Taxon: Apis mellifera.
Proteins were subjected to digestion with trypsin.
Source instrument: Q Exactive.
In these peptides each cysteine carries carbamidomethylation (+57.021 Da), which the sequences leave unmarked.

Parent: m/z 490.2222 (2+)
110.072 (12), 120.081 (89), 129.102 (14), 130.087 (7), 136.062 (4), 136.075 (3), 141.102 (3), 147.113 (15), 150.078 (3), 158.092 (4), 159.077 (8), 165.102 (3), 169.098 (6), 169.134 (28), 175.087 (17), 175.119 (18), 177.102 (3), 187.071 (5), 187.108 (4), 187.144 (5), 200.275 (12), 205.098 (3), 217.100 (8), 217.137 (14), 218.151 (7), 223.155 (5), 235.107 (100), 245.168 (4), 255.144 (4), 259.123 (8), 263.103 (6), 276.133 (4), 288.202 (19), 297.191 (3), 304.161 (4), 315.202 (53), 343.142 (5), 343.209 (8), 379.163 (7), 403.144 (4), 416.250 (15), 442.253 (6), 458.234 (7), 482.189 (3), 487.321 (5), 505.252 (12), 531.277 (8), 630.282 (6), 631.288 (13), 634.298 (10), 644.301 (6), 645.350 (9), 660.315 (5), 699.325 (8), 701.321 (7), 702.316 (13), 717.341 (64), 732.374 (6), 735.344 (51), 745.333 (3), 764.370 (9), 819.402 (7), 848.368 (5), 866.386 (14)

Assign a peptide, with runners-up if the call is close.
DFGEDTPAK
Est. probability: 0.99

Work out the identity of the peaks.
147.113 is y1; 218.151 is y2; 315.202 is y3; 416.250 is y4; 531.277 is y5; 660.315 is y6; 717.341 is y7; 263.103 is b2; 129.102 is y1-H2O; 130.087 is y1-NH3; 297.191 is y3-H2O; 699.325 is y7-H2O; 235.107 is a2; 141.102 is int. PA-CO; 159.077 is int. GE-CO; 169.098 is int. PA; 177.102 is int. FG-CO; 187.071 is int. GE; 205.098 is int. FG; 403.144 is int. GEDT; 120.081 is imm(F)

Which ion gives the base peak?
The identity of the m/z 235.107 peak is a2: the first 2 residues (DF), charge 1+, minus CO.

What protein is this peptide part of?
40S ribosomal protein S12 (LOC552266, A0A7M7GNL4), residues 120 to 128.

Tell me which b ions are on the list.
b2.

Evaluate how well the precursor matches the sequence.
Computed m/z 490.2220, giving +0.4 ppm error.